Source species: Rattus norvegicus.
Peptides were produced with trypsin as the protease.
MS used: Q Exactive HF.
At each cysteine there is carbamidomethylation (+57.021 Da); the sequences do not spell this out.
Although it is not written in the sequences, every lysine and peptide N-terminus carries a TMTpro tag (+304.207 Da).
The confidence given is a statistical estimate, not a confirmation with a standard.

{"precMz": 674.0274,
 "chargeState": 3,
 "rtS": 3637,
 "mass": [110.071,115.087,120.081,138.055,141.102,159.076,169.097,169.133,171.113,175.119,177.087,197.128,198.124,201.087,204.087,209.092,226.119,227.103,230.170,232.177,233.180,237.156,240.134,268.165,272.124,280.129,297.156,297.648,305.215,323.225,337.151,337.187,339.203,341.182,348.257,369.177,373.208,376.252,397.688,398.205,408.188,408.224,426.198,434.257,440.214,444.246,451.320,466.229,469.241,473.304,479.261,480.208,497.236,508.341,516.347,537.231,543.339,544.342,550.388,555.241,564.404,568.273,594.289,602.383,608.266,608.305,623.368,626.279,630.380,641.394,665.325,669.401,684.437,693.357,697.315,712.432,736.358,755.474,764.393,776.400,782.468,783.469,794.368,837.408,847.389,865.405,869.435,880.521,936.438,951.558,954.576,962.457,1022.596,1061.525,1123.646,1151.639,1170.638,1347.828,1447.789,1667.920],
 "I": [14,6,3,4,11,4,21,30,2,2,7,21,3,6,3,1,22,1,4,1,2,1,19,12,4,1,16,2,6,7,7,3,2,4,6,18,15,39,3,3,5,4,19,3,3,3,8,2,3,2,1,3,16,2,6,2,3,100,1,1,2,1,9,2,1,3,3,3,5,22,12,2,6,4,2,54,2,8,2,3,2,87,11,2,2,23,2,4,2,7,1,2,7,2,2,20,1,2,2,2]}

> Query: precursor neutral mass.
The expression (m/z − 1.00728) × 3 evaluates to 2019.060 Da.

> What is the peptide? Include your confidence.
APAPAAPAAEPQAEAPVAS [confident, 99%]

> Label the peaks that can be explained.
141.102 -> PA-CO internal | 159.076 -> y2-H2O | 169.097 -> PA internal | 169.133 -> PV-CO internal | 171.113 -> VA internal | 177.087 -> y2 | 197.128 -> PV internal | 198.124 -> PQ-CO internal | 201.087 -> AE internal | 209.092 -> EP-H2O internal | 226.119 -> PQ internal | 227.103 -> EP internal | 240.134 -> APA internal | 268.165 -> APV internal | 272.124 -> AAE internal | 297.156 -> PQA internal | 305.215 -> tag ion | 337.187 -> PAPA internal | 339.203 -> APVA internal | 348.257 -> a1 | 369.177 -> PAAE internal | 373.208 -> y4 | 376.252 -> b1 | 408.224 -> PAPAA internal | 426.198 -> AEPQ internal | 444.246 -> y5 | 466.229 -> PAAEP internal | 473.304 -> b2 | 479.261 -> PAAPAA internal | 497.236 -> PQAEA internal | 516.347 -> a3 | 544.342 -> b3 | 594.289 -> PAAEPQ internal | 641.394 -> b4 | 684.437 -> a5 | 712.432 -> b5 | 755.474 -> a6 | 783.469 -> b6 | 869.435 -> y9 | 880.521 -> b7 | 951.558 -> b8 | 1022.596 -> b9 | 1123.646 -> a10 | 1151.639 -> b10 | 1447.789 -> b13

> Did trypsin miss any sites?
No missed sites.